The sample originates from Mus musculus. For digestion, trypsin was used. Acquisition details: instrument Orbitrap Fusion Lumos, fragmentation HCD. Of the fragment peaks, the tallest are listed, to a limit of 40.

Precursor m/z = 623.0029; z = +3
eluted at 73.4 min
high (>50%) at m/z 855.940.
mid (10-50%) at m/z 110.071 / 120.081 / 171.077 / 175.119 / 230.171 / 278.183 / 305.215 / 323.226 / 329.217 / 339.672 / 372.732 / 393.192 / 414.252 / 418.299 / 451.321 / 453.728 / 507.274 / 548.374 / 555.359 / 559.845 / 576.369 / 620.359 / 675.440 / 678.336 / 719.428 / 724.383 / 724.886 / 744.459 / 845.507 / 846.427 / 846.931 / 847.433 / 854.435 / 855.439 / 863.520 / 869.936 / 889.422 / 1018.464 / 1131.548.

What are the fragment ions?
175.119 → y1
393.192 → y3
678.336 → y5
339.672 → y5++
453.728 → y7++
724.383 → y12++
507.274 → b2
620.359 → b3
719.428 → b4
889.422 → y7-NH3
1018.464 → y8-NH3
1131.548 → y9-NH3
305.215 → whole tag
724.886 → y12++ M+1

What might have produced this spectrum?
1. [TMTpro]-DSIVLELDREMSR (high, 99%)

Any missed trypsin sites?
The chain stayed uncut after R9, which makes 1.

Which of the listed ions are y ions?
y1, y3, y5, y7 and y12.